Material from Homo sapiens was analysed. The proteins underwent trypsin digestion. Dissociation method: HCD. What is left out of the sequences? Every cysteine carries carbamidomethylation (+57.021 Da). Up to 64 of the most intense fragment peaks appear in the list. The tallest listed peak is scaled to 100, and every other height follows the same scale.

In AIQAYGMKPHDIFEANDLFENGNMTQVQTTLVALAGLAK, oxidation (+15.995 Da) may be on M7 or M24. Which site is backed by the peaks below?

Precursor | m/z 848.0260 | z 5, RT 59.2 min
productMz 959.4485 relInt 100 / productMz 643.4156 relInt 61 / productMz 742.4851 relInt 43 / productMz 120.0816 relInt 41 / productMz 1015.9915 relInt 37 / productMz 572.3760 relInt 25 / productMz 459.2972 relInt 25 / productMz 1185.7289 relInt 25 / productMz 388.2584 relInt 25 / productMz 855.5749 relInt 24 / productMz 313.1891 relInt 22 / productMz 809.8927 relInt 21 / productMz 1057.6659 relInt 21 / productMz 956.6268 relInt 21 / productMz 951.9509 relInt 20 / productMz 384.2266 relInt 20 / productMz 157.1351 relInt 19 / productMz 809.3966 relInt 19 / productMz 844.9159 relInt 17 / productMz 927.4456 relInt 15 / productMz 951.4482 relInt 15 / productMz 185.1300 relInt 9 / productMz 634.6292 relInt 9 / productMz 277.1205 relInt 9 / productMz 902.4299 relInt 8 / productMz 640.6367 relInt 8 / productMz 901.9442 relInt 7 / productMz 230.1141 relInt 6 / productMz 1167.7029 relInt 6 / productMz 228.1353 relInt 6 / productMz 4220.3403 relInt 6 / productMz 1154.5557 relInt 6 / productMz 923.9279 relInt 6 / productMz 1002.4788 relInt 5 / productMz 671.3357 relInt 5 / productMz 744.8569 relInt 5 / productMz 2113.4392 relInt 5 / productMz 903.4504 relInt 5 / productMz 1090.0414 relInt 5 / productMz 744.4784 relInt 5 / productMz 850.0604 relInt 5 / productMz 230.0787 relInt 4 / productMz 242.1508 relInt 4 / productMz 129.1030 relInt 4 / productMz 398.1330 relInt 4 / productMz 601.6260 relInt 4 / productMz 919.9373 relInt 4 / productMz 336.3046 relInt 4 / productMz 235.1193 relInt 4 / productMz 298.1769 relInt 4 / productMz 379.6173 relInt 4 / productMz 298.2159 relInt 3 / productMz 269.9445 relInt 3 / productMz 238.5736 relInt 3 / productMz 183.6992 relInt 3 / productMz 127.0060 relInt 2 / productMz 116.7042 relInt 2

Position of the modification: M7. Written out: AIQAYGM[Oxidation]KPHDIFEANDLFENGNMTQVQTTLVALAGLAK. There is a fit between b14²⁺ at 809.3966, b17²⁺ at 959.4485 and b18²⁺ at 1015.9915 and M7, and none between b14²⁺ at 809.3966, b17²⁺ at 959.4485 and b18²⁺ at 1015.9915 and M24.

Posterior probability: 90%
Peak labels: 120.0816 imm(F), 129.1030 y1-H2O, 157.1351 a2, 185.1300 b2, 228.1353 int QV, 230.0787 int ND, 230.1141 int TQ, 235.1193 int PH, 242.1508 int IQ, 277.1205 int FE, 313.1891 b3, 384.2266 b4, 388.2584 y4, 459.2972 y5, 572.3760 y6, 601.6260 b16³⁺, 643.4156 y7, 671.3357 b12²⁺, 742.4851 y8, 809.3966 b14²⁺, 809.8927 b14²⁺ iso1, 844.9159 b15²⁺, 855.5749 y9, 901.9442 b16²⁺, 956.6268 y10, 959.4485 b17²⁺, 1015.9915 b18²⁺, 1057.6659 y11, 1167.7029 y12-H2O, 1185.7289 y12